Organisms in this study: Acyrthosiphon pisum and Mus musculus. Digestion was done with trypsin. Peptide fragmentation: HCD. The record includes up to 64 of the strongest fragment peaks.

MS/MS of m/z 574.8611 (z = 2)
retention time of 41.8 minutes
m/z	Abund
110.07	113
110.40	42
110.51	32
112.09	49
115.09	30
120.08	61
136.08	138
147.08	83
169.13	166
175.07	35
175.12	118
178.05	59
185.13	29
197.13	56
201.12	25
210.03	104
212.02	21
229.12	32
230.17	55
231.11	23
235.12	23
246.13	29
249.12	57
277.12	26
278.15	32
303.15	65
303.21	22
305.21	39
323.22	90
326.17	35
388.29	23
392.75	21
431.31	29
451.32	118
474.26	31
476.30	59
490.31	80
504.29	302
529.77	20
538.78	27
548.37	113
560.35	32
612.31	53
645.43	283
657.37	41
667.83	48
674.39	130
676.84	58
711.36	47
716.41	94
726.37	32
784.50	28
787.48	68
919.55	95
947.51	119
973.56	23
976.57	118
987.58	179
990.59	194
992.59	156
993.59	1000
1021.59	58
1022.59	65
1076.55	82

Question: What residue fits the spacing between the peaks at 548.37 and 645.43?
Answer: The observed gap, 97.06, agrees with the residue mass of proline (P), 97.05.

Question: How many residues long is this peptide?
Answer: It has 7 residues.

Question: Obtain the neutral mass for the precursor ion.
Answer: It comes to 1147.708 Da, via (m/z − 1.00728) × 2.

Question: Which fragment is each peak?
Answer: y1 = 451.32, y2 = 548.37, y3 = 645.43, b2 = 185.13, b4 = 504.29, y4-NH3 = 784.50, y4-NH3++ = 392.75, a4 = 476.30, imm R-NH3 = 112.09, imm Y = 136.08, cleaved tag = 305.21

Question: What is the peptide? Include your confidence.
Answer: LAYRPPK(tmtpro) (95%)

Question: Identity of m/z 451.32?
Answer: The signal at m/z 451.32 is annotated y1: the last residue (K), charge 1+.

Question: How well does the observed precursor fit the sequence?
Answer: That is an error of +3.3 ppm, since the calculated m/z is 574.8592.

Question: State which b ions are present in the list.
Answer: b2 and b4.